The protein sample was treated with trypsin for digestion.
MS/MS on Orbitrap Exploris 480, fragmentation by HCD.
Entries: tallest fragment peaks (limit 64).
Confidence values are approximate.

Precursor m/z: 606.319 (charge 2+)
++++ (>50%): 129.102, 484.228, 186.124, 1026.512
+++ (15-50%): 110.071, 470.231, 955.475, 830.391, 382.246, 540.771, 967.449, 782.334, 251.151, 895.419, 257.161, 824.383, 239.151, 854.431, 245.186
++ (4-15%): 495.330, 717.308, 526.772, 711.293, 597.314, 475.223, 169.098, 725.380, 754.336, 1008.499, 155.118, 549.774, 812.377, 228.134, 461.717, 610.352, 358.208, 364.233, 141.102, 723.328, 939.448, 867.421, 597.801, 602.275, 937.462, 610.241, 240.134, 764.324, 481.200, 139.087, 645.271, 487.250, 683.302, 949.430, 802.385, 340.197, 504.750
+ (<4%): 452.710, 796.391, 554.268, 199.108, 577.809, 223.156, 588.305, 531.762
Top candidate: GKATEDDLHLL (prob. 99%)
Mods: none
Explained intensity: 71%
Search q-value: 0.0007
Protein match: NADH-quinone oxidoreductase subunit F (SAMN02745218_01106, A0A1M4XJ69)
Stretches of unproven order: none
Peak annotations: 245.19 (y2) | 382.25 (y3) | 495.33 (y4) | 610.35 (y5) | 725.38 (y6) | 854.43 (y7) | 955.48 (y8) | 1026.51 (y9) | 577.81 (y10++) | 186.12 (b2) | 257.16 (b3) | 358.21 (b4) | 487.25 (b5) | 602.28 (b6) | 717.31 (b7) | 830.39 (b8) | 967.45 (b9) | 484.23 (b9++) | 540.77 (b10++) | 364.23 (y3-H2O) | 937.46 (y8-H2O) | 1008.50 (y9-H2O) | 504.75 (y9-H2O++) | 169.10 (b2-NH3) | 239.15 (b3-H2O) | 240.13 (b3-NH3) | 340.20 (b4-H2O) | 470.23 (b5-NH3) | 812.38 (b8-H2O) | 949.43 (b9-H2O) | 475.22 (b9-H2O++) | 531.76 (b10-H2O++) | 939.45 (a9) | 597.31 (precursor-H2O++) | 597.80 (precursor-NH3++) | 223.16 (int LH-CO) | 251.15 (int LH) | 110.07 (imm. H)